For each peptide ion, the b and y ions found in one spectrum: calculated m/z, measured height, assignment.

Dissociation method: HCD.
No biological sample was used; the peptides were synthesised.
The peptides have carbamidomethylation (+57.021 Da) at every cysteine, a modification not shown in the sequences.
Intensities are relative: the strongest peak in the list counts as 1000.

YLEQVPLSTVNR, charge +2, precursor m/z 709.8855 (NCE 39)
1) 175.119	150 [y1]
2) 277.155	250 [b2]
3) 289.162	30 [y2]
4) 388.230	20 [y3]
5) 406.197	90 [b3]
6) 489.278	30 [y4]
7) 534.256	40 [b4]
8) 576.310	90 [y5]
9) 689.394	40 [y6]
10) 786.447	1000 [y7]
11) 885.515	140 [y8]
12) 1013.574	90 [y9]
13) 1142.616	80 [y10]

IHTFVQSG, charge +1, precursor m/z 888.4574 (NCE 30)
1) 251.150	1000 [b2]
2) 291.130	110 [y3]
3) 352.198	650 [b3]
4) 499.266	290 [b4]
5) 598.335	470 [b5]
6) 638.314	70 [y6]
7) 726.393	250 [b6]
8) 775.373	160 [y7]
9) 813.425	90 [b7]

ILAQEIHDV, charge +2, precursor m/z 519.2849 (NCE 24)
1) 227.175	510 [b2]
2) 233.113	20 [y2]
3) 298.213	80 [b3]
4) 370.172	110 [y3]
5) 370.682	20 [y6²⁺]
6) 403.232	10 [b7²⁺]
7) 406.201	70 [y7²⁺]
8) 426.271	20 [b4]
9) 460.745	30 [b8²⁺]
10) 462.743	90 [y8²⁺]
11) 483.256	60 [y4]
12) 555.314	30 [b5]
13) 612.299	100 [y5]
14) 668.398	10 [b6]
15) 740.357	140 [y6]
16) 811.394	1000 [y7]
17) 924.479	180 [y8]

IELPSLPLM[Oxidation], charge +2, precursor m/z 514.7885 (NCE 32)
1) 166.053	710 [y1]
2) 243.134	740 [b2]
3) 279.137	200 [y2]
4) 356.218	100 [b3]
5) 376.190	1000 [y3]
6) 453.271	20 [b4]
7) 489.274	60 [y4]
8) 540.303	120 [b5]
9) 653.387	110 [b6]
10) 673.359	130 [y6]
11) 750.440	20 [b7]
12) 786.443	40 [y7]

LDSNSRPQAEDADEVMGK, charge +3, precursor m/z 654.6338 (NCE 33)
1) 147.113	110 [y1]
2) 204.134	470 [y2]
3) 229.118	450 [b2]
4) 316.150	50 [b3]
5) 335.175	530 [y3]
6) 337.167	10 [b6²⁺]
7) 434.243	140 [y4]
8) 563.286	150 [y5]
9) 645.288	20 [y12²⁺]
10) 673.326	50 [b6]
11) 678.313	110 [y6]
12) 700.308	50 [b13²⁺]
13) 723.338	50 [y13²⁺]
14) 749.350	140 [y7]
15) 766.854	210 [y14²⁺]
16) 823.876	170 [y15²⁺]
17) 864.377	130 [y8]
18) 867.392	1000 [y16²⁺]
19) 924.905	710 [y17²⁺]
20) 993.419	50 [y9]
21) 1064.456	70 [y10]
22) 1289.568	40 [y12]
23) 1399.608	90 [b13]

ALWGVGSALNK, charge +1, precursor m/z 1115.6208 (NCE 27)
1) 374.240	95 [y3]
2) 428.229	337 [b4]
3) 445.277	400 [y4]
4) 527.298	253 [b5]
5) 532.309	305 [y5]
6) 584.319	158 [b6]
7) 589.330	1000 [y6]
8) 671.351	274 [b7]
9) 688.399	316 [y7]
10) 742.388	589 [b8]
11) 745.420	790 [y8]
12) 855.472	537 [b9]
13) 931.500	811 [y9]
14) 969.515	305 [b10]

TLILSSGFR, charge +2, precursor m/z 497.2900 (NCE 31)
1) 175.119	100 [y1]
2) 215.139	720 [b2]
3) 328.223	170 [b3]
4) 379.209	30 [y3]
5) 390.224	10 [y7²⁺]
6) 441.307	10 [b4]
7) 466.241	120 [y4]
8) 553.273	710 [y5]
9) 666.357	960 [y6]
10) 779.441	1000 [y7]
11) 892.525	20 [y8]

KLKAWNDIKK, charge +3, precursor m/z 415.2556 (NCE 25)
1) 147.113	965 [y1]
2) 194.650	138 [y3²⁺]
3) 242.186	414 [b2]
4) 252.163	69 [y4²⁺]
5) 275.208	241 [y2]
6) 309.184	103 [y5²⁺]
7) 314.202	103 [b5²⁺]
8) 370.281	103 [b3]
9) 388.292	379 [y3]
10) 402.224	69 [y6²⁺]
11) 428.737	345 [b7²⁺]
12) 437.743	103 [y7²⁺]
13) 501.790	379 [y8²⁺]
14) 503.319	207 [y4]
15) 549.327	207 [b9²⁺]
16) 558.332	1000 [y9²⁺]
17) 617.362	172 [y5]
18) 803.441	69 [y6]
19) 856.468	103 [b7]
20) 874.478	207 [y7]
21) 969.552	172 [b8]

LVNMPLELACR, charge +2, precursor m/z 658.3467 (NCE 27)
1) 175.119	20 [y1]
2) 213.160	140 [b2]
3) 327.203	470 [b3]
4) 335.150	10 [y2]
5) 406.187	30 [y3]
6) 429.729	190 [y7²⁺]
7) 458.243	40 [b4]
8) 495.249	30 [y8²⁺]
9) 519.271	50 [y4]
10) 552.270	20 [y9²⁺]
11) 648.313	50 [y5]
12) 761.397	70 [y6]
13) 858.450	1000 [y7]
14) 989.491	120 [y8]
15) 1103.534	340 [y9]

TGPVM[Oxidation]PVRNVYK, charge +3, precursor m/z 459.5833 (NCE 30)
1) 147.113	395 [y1]
2) 159.076	711 [b2]
3) 256.129	26 [b3]
4) 310.176	290 [y2]
5) 409.245	26 [y3]
6) 438.259	421 [y7²⁺]
7) 484.753	26 [b9²⁺]
8) 511.776	763 [y8²⁺]
9) 523.287	53 [y4]
10) 561.310	632 [y9²⁺]
11) 609.837	1000 [y10²⁺]
12) 638.348	579 [y11²⁺]
13) 679.389	26 [y5]
14) 875.510	421 [y7]
15) 1022.545	105 [y8]

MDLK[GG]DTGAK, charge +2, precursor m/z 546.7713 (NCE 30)
1) 147.113	270 [y1]
2) 218.150	110 [y2]
3) 247.075	910 [b2]
4) 275.171	200 [y3]
5) 359.165	10 [b5²⁺]
6) 360.159	110 [b3]
7) 376.219	770 [y4]
8) 423.738	810 [y7²⁺]
9) 481.251	330 [y8²⁺]
10) 491.246	840 [y5]
11) 602.297	100 [b4]
12) 717.324	90 [b5]
13) 733.384	940 [y6]
14) 818.371	20 [b6]
15) 846.468	800 [y7]
16) 946.430	40 [b8]
17) 961.495	1000 [y8]

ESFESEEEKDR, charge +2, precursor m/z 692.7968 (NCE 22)
1) 175.119	470 [y1]
2) 217.082	120 [b2]
3) 290.146	160 [y2]
4) 364.150	130 [b3]
5) 418.241	240 [y3]
6) 446.704	160 [y7²⁺]
7) 493.193	240 [b4]
8) 511.225	190 [y8²⁺]
9) 547.283	250 [y4]
10) 580.225	40 [b5]
11) 584.759	1000 [y9²⁺]
12) 628.276	760 [y10²⁺]
13) 676.326	320 [y5]
14) 709.268	50 [b6]
15) 805.369	270 [y6]
16) 838.310	100 [b7]
17) 892.401	780 [y7]
18) 967.353	90 [b8]
19) 1021.443	340 [y8]
20) 1095.448	30 [b9]
21) 1168.512	120 [y9]
22) 1210.475	280 [b10]